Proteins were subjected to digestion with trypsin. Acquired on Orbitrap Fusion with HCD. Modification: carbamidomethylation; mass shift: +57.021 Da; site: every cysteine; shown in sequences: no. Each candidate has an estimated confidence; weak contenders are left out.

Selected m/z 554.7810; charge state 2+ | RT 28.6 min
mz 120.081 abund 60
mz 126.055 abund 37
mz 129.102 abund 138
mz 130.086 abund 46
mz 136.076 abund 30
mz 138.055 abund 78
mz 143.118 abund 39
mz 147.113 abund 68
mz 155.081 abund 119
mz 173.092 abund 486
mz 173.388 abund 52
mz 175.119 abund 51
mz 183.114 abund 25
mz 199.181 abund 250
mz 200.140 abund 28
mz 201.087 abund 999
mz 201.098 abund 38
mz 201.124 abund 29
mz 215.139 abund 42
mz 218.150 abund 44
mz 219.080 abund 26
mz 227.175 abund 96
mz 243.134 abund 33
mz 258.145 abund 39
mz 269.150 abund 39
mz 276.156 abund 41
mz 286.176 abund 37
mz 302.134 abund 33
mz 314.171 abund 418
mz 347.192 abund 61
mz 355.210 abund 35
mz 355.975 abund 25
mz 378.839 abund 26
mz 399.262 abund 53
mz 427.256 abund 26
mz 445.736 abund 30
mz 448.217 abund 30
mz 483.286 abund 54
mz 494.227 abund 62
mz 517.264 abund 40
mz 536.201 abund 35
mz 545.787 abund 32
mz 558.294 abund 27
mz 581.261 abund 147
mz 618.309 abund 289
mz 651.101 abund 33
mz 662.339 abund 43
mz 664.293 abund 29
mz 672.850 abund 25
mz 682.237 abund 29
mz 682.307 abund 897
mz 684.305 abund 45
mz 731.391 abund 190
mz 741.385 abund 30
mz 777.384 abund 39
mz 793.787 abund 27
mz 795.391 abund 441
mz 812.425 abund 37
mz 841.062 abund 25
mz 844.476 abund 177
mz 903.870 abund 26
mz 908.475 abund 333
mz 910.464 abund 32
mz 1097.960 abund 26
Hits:
1. AELITSM(ox)AEK (very strong, 99%)
Elemental formula: C46H81N11O18S
Calculated mass: 1107.5482 Da
Error: -0.7 ppm
Bonds covered: 8 of 9
Neutral mass: 1107.547 Da
Order taken from the database: A1-E2
Identified fragments: y1-H2O 129.102, y1-NH3 130.086, y1 147.113, a2 173.092, LI-CO internal 199.181, b2 201.087, IT internal 215.139, M(ox)A internal 219.080, LI internal 227.175, EL internal 243.134, y2-H2O 258.145, y2 276.156, a3 286.176, b3 314.171, y3 347.192, a4 399.262, b4 427.256, y8-H2O++ 445.736, y4 494.227, y5-CH4SO 517.264, y5 581.261, y6-CH4SO 618.309, y6-H2O 664.293, y6 682.307, y7-CH4SO 731.391, y7-H2O 777.384, y7 795.391, y8-CH4SO 844.476, y8 908.475